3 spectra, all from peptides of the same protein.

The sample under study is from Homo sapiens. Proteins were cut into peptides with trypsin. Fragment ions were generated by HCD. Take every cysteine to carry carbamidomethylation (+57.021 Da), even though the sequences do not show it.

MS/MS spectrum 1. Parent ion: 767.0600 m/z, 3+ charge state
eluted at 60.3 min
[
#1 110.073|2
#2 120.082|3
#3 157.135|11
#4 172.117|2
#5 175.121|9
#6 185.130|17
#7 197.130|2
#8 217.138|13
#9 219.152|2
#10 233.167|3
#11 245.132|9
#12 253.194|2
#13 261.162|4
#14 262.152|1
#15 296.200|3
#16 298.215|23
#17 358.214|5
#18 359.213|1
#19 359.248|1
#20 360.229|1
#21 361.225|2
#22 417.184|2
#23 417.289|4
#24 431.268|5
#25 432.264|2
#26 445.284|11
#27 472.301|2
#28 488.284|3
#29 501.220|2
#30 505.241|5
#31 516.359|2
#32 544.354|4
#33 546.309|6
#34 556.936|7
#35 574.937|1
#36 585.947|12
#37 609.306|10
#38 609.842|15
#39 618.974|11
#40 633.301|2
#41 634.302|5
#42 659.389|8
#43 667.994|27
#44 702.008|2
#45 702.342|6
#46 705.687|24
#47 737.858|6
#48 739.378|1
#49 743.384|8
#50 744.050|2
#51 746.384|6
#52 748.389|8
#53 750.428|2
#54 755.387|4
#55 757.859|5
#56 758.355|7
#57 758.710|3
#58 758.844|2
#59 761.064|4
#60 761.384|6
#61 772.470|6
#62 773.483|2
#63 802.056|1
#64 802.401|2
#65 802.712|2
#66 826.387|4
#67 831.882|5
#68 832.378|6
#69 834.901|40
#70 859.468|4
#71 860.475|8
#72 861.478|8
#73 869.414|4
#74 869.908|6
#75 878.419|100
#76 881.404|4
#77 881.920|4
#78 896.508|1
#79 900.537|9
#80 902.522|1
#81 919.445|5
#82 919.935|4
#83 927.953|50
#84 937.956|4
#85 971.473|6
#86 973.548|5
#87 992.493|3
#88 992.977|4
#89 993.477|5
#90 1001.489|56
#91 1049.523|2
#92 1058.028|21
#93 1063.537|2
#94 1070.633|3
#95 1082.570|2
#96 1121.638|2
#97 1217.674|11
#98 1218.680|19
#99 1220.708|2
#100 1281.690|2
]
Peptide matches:
1. ALIFVSHGAGEHSGRYEELAR: 0.99
Assigned peaks:
878.42 → y16^2
1001.49 → y18^2
927.95 → y17^2
834.90 → y15^2
667.99 → y18^3
705.69 → y19^3
298.22 → b3
1058.03 → y19^2
185.13 → b2
445.28 → b4
157.14 → a2
609.31 → y10^2
175.12 → y1
743.38 → y20^3
758.36 → y14-NH3^2 isotope
761.38 → prec-NH3^3
737.86 → y13^2
869.91 → y16-NH3^2
702.34 → y12^2
993.48 → y18-NH3^2 isotope
919.45 → y17-NH3^2
757.86 → y14-NH3^2
869.41 → y16-H2O^2
261.16 → internal IF
417.29 → a4
992.98 → y18-NH3^2
544.35 → b5
826.39 → y15-NH3^2
761.06 → prec-H2O^3
992.49 → y18-H2O^2
233.17 → internal IF-CO
488.28 → y4
120.08 → Imm-F
516.36 → a5
110.07 → Imm-H
1063.54 → y9-NH3
1049.52 → y19-NH3^2
1082.57 → b11
750.43 → b7-H2O
896.51 → b9
360.23 → internal IFV

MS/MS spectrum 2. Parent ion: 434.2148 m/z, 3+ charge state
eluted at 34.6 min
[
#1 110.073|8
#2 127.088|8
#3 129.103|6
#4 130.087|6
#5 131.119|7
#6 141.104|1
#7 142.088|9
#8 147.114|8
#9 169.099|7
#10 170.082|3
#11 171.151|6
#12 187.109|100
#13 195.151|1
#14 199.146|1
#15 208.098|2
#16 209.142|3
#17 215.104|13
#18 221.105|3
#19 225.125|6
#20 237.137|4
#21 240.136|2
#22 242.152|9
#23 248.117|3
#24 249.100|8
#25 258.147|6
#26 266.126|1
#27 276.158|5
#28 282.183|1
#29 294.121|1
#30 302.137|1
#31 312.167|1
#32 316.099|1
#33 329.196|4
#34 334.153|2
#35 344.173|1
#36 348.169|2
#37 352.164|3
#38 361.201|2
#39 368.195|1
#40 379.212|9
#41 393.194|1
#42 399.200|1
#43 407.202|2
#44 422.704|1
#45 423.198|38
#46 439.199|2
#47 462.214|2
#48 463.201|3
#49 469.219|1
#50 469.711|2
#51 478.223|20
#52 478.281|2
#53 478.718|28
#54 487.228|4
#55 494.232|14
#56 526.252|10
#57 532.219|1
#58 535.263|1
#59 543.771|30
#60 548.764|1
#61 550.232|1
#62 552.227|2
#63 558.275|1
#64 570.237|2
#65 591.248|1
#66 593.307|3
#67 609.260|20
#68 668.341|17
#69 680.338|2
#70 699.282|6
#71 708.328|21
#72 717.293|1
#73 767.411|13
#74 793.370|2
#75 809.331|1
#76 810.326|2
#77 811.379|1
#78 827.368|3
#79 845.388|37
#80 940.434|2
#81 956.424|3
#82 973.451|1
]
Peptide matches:
1. DVLQHVDSMQ(deam)K: 0.99
Assigned peaks:
187.11 → a2
423.20 → y7^2
845.39 → y7
543.77 → y9^2
478.72 → y8-NH3^2
708.33 → y6
478.22 → y8-H2O^2
609.26 → y5
494.23 → y4
215.10 → b2
242.15 → internal LQ
379.21 → internal LQH
147.11 → y1
110.07 → Imm-H
129.10 → y1-H2O
258.15 → y2-H2O
130.09 → y1-NH3
276.16 → y2
237.14 → internal HV
487.23 → y8^2
593.31 → b5
956.42 → y8-NH3
352.16 → internal HVD
209.14 → internal HV-CO
407.20 → y3
478.28 → internal VLQH
439.20 → internal HVDS
302.14 → internal VDS
266.13 → internal QH
591.25 → y5-H2O
973.45 → y8

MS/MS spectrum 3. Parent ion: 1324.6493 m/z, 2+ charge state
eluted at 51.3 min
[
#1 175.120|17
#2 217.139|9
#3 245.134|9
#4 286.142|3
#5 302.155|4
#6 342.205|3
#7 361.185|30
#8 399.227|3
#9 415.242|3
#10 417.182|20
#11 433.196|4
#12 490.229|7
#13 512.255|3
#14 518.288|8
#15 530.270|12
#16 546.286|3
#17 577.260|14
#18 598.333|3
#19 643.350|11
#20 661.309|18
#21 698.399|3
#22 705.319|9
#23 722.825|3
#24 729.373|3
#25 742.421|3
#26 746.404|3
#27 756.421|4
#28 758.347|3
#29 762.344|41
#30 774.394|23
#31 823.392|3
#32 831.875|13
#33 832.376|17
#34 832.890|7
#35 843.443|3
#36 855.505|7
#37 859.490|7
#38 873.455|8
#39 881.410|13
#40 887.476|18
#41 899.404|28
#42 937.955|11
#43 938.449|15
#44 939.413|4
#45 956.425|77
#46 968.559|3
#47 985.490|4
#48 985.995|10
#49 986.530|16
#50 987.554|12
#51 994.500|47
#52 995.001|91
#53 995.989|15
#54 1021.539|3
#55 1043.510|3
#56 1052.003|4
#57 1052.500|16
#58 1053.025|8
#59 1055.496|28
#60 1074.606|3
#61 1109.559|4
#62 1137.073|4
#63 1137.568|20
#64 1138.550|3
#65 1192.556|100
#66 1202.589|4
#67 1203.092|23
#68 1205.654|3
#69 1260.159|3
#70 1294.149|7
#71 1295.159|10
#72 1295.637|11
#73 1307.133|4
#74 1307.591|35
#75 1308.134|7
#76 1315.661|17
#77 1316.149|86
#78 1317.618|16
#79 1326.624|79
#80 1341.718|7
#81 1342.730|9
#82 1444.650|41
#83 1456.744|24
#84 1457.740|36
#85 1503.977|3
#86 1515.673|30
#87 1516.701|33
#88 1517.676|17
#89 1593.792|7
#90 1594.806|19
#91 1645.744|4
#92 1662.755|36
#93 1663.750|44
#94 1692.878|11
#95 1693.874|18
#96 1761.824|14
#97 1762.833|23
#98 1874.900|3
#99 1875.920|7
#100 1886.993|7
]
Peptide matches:
1. MLMGLDLLVFAHDHVGHGQSEGER: 0.99
Assigned peaks:
1192.56 → y11
995.00 → y18^2 isotope
1316.15 → prec-NH3^2
956.43 → y9
994.50 → y18^2
1663.75 → y15 isotope
762.34 → y7
1444.65 → y13
1457.74 → b13 isotope
1662.76 → y15
1307.59 → y12
361.19 → y3
1515.67 → y14
1055.50 → y10
899.40 → y8
1456.74 → b13
774.39 → b7
1762.83 → y16 isotope
417.18 → internal MGLD
661.31 → b6
887.48 → b8
1693.87 → b15 isotope
175.12 → y1
832.38 → y15^2 isotope
1315.66 → prec-H2O^2
938.45 → y17^2 isotope
1761.82 → y16
577.26 → y5
881.41 → y16^2
831.88 → y15^2
937.96 → y17^2
1692.88 → b15
986.00 → y18-NH3^2
245.13 → b2
1342.73 → b12 isotope
217.14 → a2
705.32 → y6
518.29 → a5
1593.79 → b14
859.49 → a8
1341.72 → b12
490.23 → y4
1645.74 → y15-NH3
433.20 → b4
1052.00 → y19^2
985.49 → y18-H2O^2
1137.07 → y21^2
1202.59 → y22^2
302.16 → internal LMG
939.41 → y9-NH3
1043.51 → y19-NH3^2
722.83 → y13^2
758.35 → y14^2
546.29 → b5
342.21 → internal LDL
746.40 → a7
399.23 → internal GLDL
286.14 → internal GLD
415.24 → internal LMGL
1874.90 → y17

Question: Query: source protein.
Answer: Monoglyceride lipase (MGLL, Q99685).

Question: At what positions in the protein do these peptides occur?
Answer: ALIFVSHGAGEHSGRYEELAR (43-63), MLMGLDLLVFAHDHVGHGQSEGER (64-87), DVLQHVDSMQK (99-109).

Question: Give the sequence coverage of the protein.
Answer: 56 of 303 residues covered (18%).